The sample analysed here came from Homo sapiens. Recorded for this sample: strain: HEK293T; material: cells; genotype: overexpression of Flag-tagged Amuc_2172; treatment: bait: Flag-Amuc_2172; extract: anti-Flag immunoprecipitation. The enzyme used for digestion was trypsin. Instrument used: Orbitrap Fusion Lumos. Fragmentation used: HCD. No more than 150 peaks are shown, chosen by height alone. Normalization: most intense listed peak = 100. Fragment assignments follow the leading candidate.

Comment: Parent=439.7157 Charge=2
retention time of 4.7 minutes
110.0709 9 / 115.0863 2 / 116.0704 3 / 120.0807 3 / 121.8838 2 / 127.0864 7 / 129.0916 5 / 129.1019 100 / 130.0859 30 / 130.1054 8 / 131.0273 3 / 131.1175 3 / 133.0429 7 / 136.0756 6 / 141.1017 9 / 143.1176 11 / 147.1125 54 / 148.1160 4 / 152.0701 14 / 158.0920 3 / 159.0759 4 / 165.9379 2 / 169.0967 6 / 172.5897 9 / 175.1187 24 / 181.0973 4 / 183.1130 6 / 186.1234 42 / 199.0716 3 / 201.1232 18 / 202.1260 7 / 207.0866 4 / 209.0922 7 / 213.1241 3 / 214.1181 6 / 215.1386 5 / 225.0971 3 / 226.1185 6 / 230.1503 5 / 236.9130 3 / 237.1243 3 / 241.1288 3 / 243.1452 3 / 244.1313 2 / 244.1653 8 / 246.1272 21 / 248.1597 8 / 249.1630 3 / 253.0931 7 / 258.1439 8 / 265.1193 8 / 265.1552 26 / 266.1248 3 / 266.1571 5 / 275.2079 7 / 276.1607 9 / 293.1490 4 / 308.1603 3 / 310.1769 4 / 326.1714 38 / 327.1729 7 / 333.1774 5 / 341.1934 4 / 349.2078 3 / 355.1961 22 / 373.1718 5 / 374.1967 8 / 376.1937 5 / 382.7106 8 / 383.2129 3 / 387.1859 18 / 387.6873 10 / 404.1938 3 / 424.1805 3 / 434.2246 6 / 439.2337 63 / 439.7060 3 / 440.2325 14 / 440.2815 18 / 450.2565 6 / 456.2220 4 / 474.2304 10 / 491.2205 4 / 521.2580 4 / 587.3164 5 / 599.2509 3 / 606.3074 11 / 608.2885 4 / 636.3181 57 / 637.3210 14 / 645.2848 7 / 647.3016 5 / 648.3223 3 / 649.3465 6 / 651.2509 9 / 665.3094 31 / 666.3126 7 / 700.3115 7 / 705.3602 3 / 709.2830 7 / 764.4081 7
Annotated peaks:
147.1125	y1 +K
333.1774	y3 +GE
434.2246	y4 +T
521.2580	y5 +S
608.2885	y6 +S
665.3094	y7 +G
214.1181	b2 +NV
129.1019	y1-H2O
130.0859	y1-NH3
258.1439	y2-H2O
647.3016	y7-H2O
186.1234	a2
243.1452	a3
226.1185	VGS-H2O internal
244.1313	VGS internal
130.1054	y1-H2O isotope
148.1160	y1 isotope
666.3126	y7 isotope
Leading candidate: NVGSSTGEK
Confidence: 99%
Modifications: none | Precursor mass error: +3.1 ppm | Cleavages seen: 6 of 8 | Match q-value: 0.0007 | Protein: NAD-dependent protein deacetylase sirtuin-1 (SIRT1, Q96EB6) | Protein positions: 602-610 | Species: Homo sapiens | Order not shown by the fragments: N1-V2, G7-E8